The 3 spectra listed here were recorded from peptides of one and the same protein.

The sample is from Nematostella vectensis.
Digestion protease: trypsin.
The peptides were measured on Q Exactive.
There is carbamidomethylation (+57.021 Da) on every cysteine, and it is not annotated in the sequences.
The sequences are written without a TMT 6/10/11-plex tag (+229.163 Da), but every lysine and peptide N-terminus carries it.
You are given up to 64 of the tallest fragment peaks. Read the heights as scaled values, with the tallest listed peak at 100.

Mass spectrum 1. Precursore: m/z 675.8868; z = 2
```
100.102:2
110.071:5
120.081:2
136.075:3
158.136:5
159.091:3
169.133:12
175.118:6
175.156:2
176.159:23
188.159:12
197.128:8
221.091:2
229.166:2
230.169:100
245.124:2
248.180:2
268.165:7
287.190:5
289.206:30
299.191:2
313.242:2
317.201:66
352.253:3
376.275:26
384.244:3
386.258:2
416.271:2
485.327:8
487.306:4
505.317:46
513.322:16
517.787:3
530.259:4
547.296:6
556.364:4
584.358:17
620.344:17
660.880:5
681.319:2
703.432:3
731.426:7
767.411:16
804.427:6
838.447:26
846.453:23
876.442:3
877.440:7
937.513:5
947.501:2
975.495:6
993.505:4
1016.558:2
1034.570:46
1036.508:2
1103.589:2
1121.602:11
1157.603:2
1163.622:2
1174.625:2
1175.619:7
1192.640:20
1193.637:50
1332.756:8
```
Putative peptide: SPVAFDEK, probability 99%
Interpreted peaks: 376.28 = y1 +K, 505.32 = y2 +E, 620.34 = y3 +D, 767.41 = y4 +F, 838.45 = y5 +A, 937.51 = y6 +V, 1034.57 = y7 +P, 517.79 = y7^2+, 317.20 = b1 +S, 513.32 = b3 +PV, 584.36 = b4 +A, 731.43 = b5 +F, 846.45 = b6 +D, 975.50 = b7 +E, 487.31 = y2-H2O, 1016.56 = y7-H2O, 289.21 = a1, 386.26 = a2, 485.33 = a3, 556.36 = a4, 703.43 = a5, 947.50 = a7, 169.13 = int(PV-CO), 197.13 = int(PV), 268.17 = int(PVA), 530.26 = int(PVAFD), 120.08 = imm F, 230.17 = whole tag

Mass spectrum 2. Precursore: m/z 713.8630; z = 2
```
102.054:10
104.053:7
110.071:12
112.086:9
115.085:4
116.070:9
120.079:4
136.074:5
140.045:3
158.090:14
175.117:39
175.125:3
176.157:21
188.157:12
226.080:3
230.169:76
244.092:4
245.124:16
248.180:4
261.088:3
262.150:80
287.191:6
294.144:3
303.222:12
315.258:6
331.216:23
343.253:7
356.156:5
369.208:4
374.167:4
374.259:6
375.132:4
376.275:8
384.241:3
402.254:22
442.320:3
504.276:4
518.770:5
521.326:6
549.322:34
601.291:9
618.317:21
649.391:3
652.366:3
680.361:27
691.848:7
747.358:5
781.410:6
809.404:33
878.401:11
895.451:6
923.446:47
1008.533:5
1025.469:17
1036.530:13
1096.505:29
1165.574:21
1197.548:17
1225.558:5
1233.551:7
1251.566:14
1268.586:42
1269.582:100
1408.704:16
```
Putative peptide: TAFMENLESR, probability 99%
Interpreted peaks: 175.12 = y1 +R, 262.15 = y2 +S, 504.28 = y4 +LE, 618.32 = y5 +N, 747.36 = y6 +E, 878.40 = y7 +M, 1025.47 = y8 +F, 1096.51 = y9 +A, 331.22 = b1 +T, 402.25 = b2 +A, 549.32 = b3 +F, 680.36 = b4 +M, 809.40 = b5 +E, 923.45 = b6 +N, 1036.53 = b7 +L, 1165.57 = b8 +E, 158.09 = y1-NH3, 245.12 = y2-NH3, 374.17 = y3-NH3, 601.29 = y5-NH3, 384.24 = b2-H2O, 303.22 = a1, 374.26 = a2, 521.33 = a3, 652.37 = a4, 781.41 = a5, 895.45 = a6, 1008.53 = a7, 226.08 = int(EN-H2O), 244.09 = int(EN), 261.09 = int(ME), 375.13 = int(MEN), 102.05 = imm E, 104.05 = imm M, 112.09 = imm R-NH3, 120.08 = imm F, 230.17 = whole tag

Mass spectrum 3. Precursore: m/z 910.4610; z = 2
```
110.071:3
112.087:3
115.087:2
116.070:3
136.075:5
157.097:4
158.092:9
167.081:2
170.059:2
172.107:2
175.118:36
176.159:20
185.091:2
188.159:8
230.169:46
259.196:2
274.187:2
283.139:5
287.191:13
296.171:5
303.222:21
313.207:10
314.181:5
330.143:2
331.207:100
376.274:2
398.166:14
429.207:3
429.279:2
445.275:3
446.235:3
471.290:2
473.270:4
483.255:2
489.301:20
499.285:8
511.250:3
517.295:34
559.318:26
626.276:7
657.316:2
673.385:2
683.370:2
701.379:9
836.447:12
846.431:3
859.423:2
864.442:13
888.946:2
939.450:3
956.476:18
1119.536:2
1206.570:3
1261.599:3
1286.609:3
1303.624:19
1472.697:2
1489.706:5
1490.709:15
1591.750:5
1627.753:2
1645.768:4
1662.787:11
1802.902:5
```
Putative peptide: TWPSYPGQDIDGVR, probability 99%
Interpreted peaks: 175.12 = y1 +R, 274.19 = y2 +V, 331.21 = y3 +G, 446.24 = y4 +D, 559.32 = y5 +I, 859.42 = y8 +GQD, 956.48 = y9 +P, 1119.54 = y10 +Y, 1206.57 = y11 +S, 1303.62 = y12 +P, 517.30 = b2 +TW, 701.38 = b4 +PS, 864.44 = b5 +Y, 1261.60 = b9, 1489.71 = b11 +ID, 158.09 = y1-NH3, 314.18 = y3-NH3, 429.21 = y4-NH3, 657.32 = y6-NH3, 939.45 = y9-NH3, 499.29 = b2-H2O, 683.37 = b4-H2O, 846.43 = b5-H2O, 1472.70 = b11-NH3, 303.22 = a1, 489.30 = a2, 673.39 = a4, 836.45 = a5, 157.10 = int(GV), 167.08 = int(PS-H2O), 185.09 = int(PS), 283.14 = int(PGQ), 398.17 = int(PGQD), 511.25 = int(PGQDI), 626.28 = int(PGQDID), 112.09 = imm R-NH3, 136.08 = imm Y, 230.17 = whole tag

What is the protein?
Uncharacterized protein (NEMVEDRAFT_v1g91061, A7RRW9).

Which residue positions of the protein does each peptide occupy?
TAFMENLESR (23-32), SPVAFDEK (600-607), TWPSYPGQDIDGVR (649-662).

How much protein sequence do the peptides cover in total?
Residues covered: 32; residues in the protein: 1001; coverage: 3%.